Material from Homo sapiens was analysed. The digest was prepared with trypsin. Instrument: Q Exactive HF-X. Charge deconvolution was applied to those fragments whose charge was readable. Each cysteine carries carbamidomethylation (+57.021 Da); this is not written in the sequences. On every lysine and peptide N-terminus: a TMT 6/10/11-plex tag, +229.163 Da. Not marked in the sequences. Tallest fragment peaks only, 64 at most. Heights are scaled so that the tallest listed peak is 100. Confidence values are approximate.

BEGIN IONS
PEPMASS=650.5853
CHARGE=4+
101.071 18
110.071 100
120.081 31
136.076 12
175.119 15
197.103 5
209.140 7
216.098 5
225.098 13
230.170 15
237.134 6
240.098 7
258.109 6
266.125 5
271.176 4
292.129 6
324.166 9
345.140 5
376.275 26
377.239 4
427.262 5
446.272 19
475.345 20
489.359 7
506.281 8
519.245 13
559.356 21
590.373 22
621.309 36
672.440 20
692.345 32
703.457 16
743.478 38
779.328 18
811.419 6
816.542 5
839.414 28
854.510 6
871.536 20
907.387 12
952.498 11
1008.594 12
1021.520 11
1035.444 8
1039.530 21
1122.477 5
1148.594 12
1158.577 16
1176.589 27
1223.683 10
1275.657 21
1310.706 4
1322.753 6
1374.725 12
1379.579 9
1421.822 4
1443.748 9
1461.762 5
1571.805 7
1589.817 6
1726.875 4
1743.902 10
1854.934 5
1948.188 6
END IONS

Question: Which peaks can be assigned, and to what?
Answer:
y1: 376.275
y2: 475.345
y3: 590.373
y4: 703.457
y5: 816.542
b2: 519.245
b4: 779.328
b5: 907.387
b6: 1035.444
b7: 1122.477
b9: 1379.579
immonium Q: 101.071
immonium Y: 136.076
cleaved tag: 230.170

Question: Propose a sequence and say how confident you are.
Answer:
  CEMEQQSQEYQILLDVK (99%)

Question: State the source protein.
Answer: Keratin, type I cytoskeletal 16 (KRT16, P08779), residues 391 to 407.

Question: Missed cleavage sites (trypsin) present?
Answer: The peptide contains none.

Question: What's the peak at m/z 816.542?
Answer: m/z 816.542 is y5: the last 5 residues (LLDVK), charge 1+.